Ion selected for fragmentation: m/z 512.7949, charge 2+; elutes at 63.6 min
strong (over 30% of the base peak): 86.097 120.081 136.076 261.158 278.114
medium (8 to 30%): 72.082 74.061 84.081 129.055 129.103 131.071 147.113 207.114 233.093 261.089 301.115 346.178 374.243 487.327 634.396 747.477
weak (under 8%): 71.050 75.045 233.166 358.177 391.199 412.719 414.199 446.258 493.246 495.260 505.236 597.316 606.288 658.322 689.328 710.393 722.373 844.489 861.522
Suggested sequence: YNLFIINK [0.99]
Chemical formula: C50H77N11O12
Precursor mass error: -0.1 ppm
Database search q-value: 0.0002
Precursor neutral mass: 1023.575 Da
Peak annotations:
* 136.076 = imm(Y)
* 86.097 = imm(L/I)
* 261.158 = y2
* 278.114 = b2
* 120.081 = imm(F)
* 129.103 = y1-H2O
* 374.243 = y3
* 147.113 = y1
* 487.327 = y4
* 84.081 = imm(K-NH3)
* 634.396 = y5
* 261.089 = b2-NH3
* 747.477 = y6
* 861.522 = y7
* 391.199 = b3
* 844.489 = y7-NH3

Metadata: The sample was sourced from Plasmodium falciparum 3D7. Peptides were produced with trypsin as the protease. Fragment spectra were generated by HCD and measured on Q Exactive HF-X.